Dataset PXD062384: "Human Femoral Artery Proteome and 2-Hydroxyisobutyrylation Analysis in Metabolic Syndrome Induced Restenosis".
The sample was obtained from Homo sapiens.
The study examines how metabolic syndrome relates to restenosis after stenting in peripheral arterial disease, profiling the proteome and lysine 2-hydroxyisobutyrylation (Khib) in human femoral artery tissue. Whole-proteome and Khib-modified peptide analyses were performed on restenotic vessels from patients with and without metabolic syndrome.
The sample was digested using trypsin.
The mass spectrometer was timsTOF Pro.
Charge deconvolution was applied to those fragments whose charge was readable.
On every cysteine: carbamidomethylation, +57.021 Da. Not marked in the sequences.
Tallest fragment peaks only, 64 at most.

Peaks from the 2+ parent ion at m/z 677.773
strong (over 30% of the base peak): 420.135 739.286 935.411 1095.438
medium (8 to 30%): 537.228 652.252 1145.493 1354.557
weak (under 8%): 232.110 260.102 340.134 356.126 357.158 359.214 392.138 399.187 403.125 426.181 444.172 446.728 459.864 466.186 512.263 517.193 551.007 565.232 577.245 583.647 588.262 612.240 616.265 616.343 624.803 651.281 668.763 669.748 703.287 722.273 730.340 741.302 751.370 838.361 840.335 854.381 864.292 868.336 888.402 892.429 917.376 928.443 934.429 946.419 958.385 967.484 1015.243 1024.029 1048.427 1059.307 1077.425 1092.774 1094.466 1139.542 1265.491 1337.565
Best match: CVCPVSN(deam)AMCR [very high]
Mods: deamidation on N7 | Chemical formula: C51H87N17O18S4 | Explained intensity: 69% | Backbone bonds with an ion: 7 of 10 | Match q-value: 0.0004 | Protein match: EGF-containing fibulin-like extracellular matrix protein 1 (EFEMP1, Q12805) | Protein positions: 377-387 | Protein's organism: Homo sapiens | Measured neutral mass: 1353.531 Da | Order not fixed by the main ion series: C1-V2, M9-R11
What each peak is:
935.411,y8
1095.438,y9
420.135,b3
739.286,y6
537.228,y4
652.252,y5
392.138,a3
668.763,p-H2O^2+
357.158,internal-VCP
1077.425,y9-H2O
588.262,a5
232.110,a2
517.193,b4
399.187,internal-PVSN(deam)
466.186,y3
260.102,b2
838.361,y7
616.265,b5
703.287,b6
722.273,y6-NH3